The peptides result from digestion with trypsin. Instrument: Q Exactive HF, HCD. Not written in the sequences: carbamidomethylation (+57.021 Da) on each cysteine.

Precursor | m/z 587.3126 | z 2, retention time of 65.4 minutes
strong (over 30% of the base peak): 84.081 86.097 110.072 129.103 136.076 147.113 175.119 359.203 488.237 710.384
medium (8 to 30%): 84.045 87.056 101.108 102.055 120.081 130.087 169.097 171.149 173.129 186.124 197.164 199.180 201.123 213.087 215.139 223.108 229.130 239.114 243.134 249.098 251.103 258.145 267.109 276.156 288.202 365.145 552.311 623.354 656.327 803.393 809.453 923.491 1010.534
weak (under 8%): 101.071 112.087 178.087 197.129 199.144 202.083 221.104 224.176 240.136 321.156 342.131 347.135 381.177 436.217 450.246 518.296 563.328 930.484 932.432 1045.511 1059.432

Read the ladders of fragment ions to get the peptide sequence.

The 2+ precursor at m/z 587.3126 corresponds to a neutral mass of 1172.611 Da.

y series, C-terminal residue first, counted from water plus a proton (19.018):
y1 147.113: +128.095 = K
y2 276.156: +129.043 = E
y4 488.237: +212.081 = a mass that would fit D + P
y6 656.327: +168.090 = a mass that would fit A + P
y7 803.393: +147.066 = F
y8 932.432: +129.039 = E
y9 1045.511: +113.079 = L/I
Delta (MH+ - last y): 128.11 = K

The steps fix KLEF[gap 168.090][gap 212.081]EK, where a mass stands for residues that they leave open. Read L as L or I.

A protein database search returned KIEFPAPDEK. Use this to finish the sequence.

168.090: PA, 168.090 by calculation
212.081: PD, 212.080 by calculation
Calculated mass 1172.608 Da; observed 1172.611 Da.

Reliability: almost certain
What each peak is:
E-18 immonium	84.05
K-17 immonium	84.08
L/I immonium	86.10
a1	101.11
E immonium	102.06
F immonium	120.08
y1-18	129.10
y1-17	130.09
y1	147.11
b2-18	224.18
y2-18	258.15
y2	276.16
internal PDE	342.13
internal PAPD	381.18
y4	488.24
b4	518.30
y6	656.33
y7	803.39
y8	932.43
y9	1045.51